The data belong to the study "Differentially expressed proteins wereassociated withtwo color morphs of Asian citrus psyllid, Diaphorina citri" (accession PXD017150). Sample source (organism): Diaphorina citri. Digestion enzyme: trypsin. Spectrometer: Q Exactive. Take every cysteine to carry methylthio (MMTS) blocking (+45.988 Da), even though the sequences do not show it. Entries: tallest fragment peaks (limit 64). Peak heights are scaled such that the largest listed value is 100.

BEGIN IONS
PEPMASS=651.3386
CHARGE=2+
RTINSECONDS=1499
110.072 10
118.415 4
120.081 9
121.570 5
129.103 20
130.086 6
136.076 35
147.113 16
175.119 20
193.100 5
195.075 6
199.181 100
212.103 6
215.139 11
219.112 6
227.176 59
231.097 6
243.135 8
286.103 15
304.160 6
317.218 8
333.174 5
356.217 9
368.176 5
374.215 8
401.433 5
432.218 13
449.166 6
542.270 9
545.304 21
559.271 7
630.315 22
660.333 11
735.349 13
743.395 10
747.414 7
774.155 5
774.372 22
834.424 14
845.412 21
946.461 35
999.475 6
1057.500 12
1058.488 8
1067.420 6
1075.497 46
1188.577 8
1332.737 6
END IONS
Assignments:
* 175.119 = y1
* 304.160 = y2
* 432.218 = y3
* 545.304 = y4
* 660.333 = y5
* 774.372 = y6
* 845.412 = y7
* 946.461 = y8
* 1075.497 = y9
* 1188.577 = y10
* 227.176 = b2
* 356.217 = b3
* 1057.500 = y9-H2O
* 1058.488 = y9-NH3
* 199.181 = a2
* 215.139 = int LE-CO
* 231.097 = int ET
* 243.135 = int LE
Top hit: ILETANDIQER, near certain, 99%
PTMs: none
Molecular formula: C54H92N16O21
Monoisotopic mass: 1300.6623 Da
Error: +0.3 ppm
Intensity explained: 59%
Bonds covered: 10 of 10